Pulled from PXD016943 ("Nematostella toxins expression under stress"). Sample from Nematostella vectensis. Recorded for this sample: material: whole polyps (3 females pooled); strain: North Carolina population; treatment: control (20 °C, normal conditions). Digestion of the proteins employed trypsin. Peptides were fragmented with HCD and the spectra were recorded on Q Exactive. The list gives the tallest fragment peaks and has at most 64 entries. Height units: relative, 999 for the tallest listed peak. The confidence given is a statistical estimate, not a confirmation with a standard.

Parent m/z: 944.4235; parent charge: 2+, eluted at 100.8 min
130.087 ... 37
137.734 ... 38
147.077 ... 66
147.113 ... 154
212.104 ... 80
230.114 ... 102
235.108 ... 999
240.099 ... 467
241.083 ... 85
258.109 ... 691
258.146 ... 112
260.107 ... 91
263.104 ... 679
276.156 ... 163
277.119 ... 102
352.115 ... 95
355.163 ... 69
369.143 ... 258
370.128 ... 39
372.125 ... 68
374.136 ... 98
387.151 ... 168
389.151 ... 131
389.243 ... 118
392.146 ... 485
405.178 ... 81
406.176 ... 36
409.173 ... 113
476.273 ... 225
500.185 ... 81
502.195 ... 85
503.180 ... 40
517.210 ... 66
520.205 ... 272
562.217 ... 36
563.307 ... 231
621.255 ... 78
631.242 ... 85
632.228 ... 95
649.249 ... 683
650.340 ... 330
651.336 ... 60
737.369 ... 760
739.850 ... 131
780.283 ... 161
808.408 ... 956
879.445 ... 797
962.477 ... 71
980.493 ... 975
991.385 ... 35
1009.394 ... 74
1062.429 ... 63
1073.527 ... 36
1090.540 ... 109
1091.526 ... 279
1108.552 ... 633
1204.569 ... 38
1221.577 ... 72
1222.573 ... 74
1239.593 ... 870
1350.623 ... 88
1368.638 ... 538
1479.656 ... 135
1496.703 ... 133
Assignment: DFEQEMQTAASSSSIEK
Conf.: tentative, 50%
Alternative assignments: DFEQEMQTAASSSSLEK (tentative, 50%)
The I/L forms fit the peaks equally well.
Ion assignments, assuming the first:
130.087 ... 37 "y1-NH3"
137.734 ... 38 "?"
147.077 ... 66 "?"
147.113 ... 154 "y1"
212.104 ... 80 "int QT-H2O"
230.114 ... 102 "int QT"
235.108 ... 999 "a2"
240.099 ... 467 "int EQ-H2O"
241.083 ... 85 "?"
258.109 ... 691 "int EQ"
258.146 ... 112 "y2-H2O"
260.107 ... 91 "int MQ"
263.104 ... 679 "b2"
276.156 ... 163 "y2"
277.119 ... 102 "int FE"
352.115 ... 95 "?"
355.163 ... 69 "?"
369.143 ... 258 "int EQE-H2O"
370.128 ... 39 "?"
372.125 ... 68 "?"
374.136 ... 98 "b3-H2O"
387.151 ... 168 "int EQE"
389.151 ... 131 "int QEM"
389.243 ... 118 "y3"
392.146 ... 485 "b3"
405.178 ... 81 "int FEQ"
406.176 ... 36 "?"
409.173 ... 113 "?"
476.273 ... 225 "y4"
500.185 ... 81 "?"
502.195 ... 85 "b4-H2O"
503.180 ... 40 "b4-NH3"
517.210 ... 66 "int QEMQ"
520.205 ... 272 "b4"
562.217 ... 36 "?"
563.307 ... 231 "y5"
621.255 ... 78 "a5"
631.242 ... 85 "b5-H2O"
632.228 ... 95 "b5-NH3"
649.249 ... 683 "b5"
650.340 ... 330 "y6"
651.336 ... 60 "?"
737.369 ... 760 "y7"
739.850 ... 131 "y14-H2O²⁺"
780.283 ... 161 "b6"
808.408 ... 956 "y8"
879.445 ... 797 "y9"
962.477 ... 71 "y10-H2O"
980.493 ... 975 "y10"
991.385 ... 35 "b8-H2O"
1009.394 ... 74 "b8"
1062.429 ... 63 "b9-H2O"
1073.527 ... 36 "?"
1090.540 ... 109 "y11-H2O"
1091.526 ... 279 "y11-NH3"
1108.552 ... 633 "y11"
1204.569 ... 38 "?"
1221.577 ... 72 "y12-H2O"
1222.573 ... 74 "y12-NH3"
1239.593 ... 870 "y12"
1350.623 ... 88 "y13-H2O"
1368.638 ... 538 "y13"
1479.656 ... 135 "y14-NH3"
1496.703 ... 133 "y14"